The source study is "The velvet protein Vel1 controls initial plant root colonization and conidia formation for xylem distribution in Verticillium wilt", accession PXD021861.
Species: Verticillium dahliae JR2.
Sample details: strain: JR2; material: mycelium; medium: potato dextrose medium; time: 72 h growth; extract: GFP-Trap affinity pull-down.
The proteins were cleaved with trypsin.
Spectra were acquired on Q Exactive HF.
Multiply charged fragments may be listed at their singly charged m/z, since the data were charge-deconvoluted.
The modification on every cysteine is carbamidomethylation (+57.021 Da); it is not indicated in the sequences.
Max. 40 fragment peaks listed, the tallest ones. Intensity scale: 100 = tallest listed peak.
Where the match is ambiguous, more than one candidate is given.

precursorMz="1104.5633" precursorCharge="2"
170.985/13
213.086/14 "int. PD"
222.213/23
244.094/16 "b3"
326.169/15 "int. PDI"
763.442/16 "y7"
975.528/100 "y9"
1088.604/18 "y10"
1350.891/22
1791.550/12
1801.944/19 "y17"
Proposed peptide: DAGYPDISTSILPDGAFSLIR, 0.90
Modifications: none
Chemical formula: C99H154N24O33
Calculated mass: 2207.1110 Da
Precursor error: +0.5 ppm
Explained intensity: 74%
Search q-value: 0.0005
Measured neutral mass: 2207.112 Da